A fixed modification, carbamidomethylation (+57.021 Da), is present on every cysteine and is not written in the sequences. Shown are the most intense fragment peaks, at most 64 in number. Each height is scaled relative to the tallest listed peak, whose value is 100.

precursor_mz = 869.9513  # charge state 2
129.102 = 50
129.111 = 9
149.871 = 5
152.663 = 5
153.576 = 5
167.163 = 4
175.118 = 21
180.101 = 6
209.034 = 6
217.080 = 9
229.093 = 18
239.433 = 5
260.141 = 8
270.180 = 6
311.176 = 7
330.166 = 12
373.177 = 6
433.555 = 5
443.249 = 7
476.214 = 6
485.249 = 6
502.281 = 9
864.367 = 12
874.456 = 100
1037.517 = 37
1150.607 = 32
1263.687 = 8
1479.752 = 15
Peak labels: 175.118 = y1 +R, 502.281 = y4 +PMV, 874.456 = y8, 1037.517 = y9 +Y, 1150.607 = y10 +L, 1263.687 = y11 +I, 1479.752 = y13 +SE, 260.141 = b2 +MK, 476.214 = b4 +SE, 485.249 = y4-NH3, 217.080 = internal SE, 330.166 = internal SEI, 443.249 = internal SEIL, 129.111 = imm. R
Possible peptides:
- MKSEILYPGAFPMVR - 0.99
Formula: C80H127N19O20S2
Calculated monoisotopic mass: 1737.8946 Da
Error: -3.8 ppm
Share of listed intensity explained: 66%
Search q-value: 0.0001
Observed mass: 1737.888 Da
Order not shown by the fragments: M1-K2, S3-E4, P8-F11, P12-V14

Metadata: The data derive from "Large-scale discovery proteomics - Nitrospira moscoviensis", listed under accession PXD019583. The sample under study is from Nitrospira moscoviensis. Sample details: run type: fraction series; strain: M-1; genome: NZ_CP011801.1; material: cells; medium: NOB mineral salts medium with nitrite; setting: membrane bioreactor, steady state; extract: soluble protein fraction, high pH reversed-phase fractionated; fraction: high pH fraction 7. Enzymatic digestion was performed using trypsin. Acquisition instrument: Q Exactive.